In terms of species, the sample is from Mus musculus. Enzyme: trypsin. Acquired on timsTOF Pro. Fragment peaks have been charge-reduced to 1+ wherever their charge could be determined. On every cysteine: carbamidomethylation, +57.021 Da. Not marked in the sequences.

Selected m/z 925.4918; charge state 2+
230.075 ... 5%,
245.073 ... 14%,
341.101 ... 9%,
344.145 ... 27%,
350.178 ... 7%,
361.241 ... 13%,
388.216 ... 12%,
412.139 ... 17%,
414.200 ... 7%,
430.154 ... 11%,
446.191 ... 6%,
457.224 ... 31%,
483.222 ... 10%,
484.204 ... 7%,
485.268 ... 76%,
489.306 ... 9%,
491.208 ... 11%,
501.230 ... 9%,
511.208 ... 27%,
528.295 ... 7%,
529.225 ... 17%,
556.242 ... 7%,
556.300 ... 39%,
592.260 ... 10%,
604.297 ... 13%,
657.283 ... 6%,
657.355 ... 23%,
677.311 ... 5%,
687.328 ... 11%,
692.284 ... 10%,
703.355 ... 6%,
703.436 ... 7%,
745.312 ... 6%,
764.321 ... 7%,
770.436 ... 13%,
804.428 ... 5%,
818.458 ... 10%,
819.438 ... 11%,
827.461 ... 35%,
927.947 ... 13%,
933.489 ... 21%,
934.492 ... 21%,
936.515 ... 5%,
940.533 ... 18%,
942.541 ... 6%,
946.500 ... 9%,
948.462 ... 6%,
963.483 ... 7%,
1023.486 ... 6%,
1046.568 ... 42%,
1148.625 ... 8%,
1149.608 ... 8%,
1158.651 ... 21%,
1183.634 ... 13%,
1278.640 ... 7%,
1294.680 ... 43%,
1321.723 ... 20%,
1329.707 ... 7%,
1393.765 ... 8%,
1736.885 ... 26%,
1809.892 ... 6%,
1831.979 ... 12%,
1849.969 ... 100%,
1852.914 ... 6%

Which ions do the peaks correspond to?
* 361.24 = y3
* 489.31 = y4
* 703.44 = y6
* 818.46 = y7
* 933.49 = y8
* 1046.57 = y9
* 1294.68 = y11
* 1393.77 = y12
* 1736.89 = y15
* 457.22 = b4
* 556.30 = b5
* 703.36 = b6
* 804.43 = b7
* 1849.97 = precursor
* 344.15 = internal VN[Deamidated]E
* 491.21 = internal N[Deamidated]EVF
* 934.49 = y8 iso1

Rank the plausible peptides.
LVN[Deamidated]EVFTIDDTLQTLK, probability 95%

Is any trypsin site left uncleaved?
Count: 0.

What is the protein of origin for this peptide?
Tektin-5 (Tekt5, G5E8A8), residues 416 to 431.

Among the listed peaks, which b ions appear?
b4, b5, b6 and b7.